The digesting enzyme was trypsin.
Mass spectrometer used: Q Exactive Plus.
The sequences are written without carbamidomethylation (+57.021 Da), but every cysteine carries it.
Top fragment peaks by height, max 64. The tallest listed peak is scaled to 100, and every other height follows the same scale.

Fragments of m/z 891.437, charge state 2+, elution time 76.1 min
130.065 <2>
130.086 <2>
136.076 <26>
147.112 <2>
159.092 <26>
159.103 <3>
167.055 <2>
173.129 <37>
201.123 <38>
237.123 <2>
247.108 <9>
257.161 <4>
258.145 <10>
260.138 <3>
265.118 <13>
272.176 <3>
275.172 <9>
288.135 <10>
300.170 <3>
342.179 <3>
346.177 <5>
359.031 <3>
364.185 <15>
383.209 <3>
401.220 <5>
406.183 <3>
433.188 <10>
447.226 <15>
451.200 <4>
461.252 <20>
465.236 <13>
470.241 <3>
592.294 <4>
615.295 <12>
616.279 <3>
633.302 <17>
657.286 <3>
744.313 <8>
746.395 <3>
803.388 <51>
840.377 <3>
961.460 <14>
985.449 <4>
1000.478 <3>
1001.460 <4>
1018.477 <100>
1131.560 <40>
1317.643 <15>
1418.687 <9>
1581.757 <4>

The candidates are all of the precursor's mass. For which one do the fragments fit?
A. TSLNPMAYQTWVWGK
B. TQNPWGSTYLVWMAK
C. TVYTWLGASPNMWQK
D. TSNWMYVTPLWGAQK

C

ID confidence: 99%
What each peak is: y1-17 130.086, Y immonium 136.076, y1 147.112, W immonium 159.092, a2 173.129, b2 201.123, int. YT-28 237.123, int. YT-18 247.108, y2-18 257.161, y2-17 258.145, int. TW-28 260.138, int. YT 265.118, int. WL-28 272.176, y2 275.172, int. TW 288.135, int. WL 300.170, b3-18 346.177, b3 364.185, int. TWL-18 383.209, int. TWL 401.220, int. YTW-18 433.188, b4-18 447.226, int. YTW 451.200, y3 461.252, b4 465.236, y4 592.294, b5-18 633.302, int. PNMWQ 657.286, b6-18 746.395, y6 803.388, y8 961.460, y9-18 1000.478, y9-17 1001.460, y9 1018.477, y10 1131.560, y11 1317.643, y12 1418.687, y13 1581.757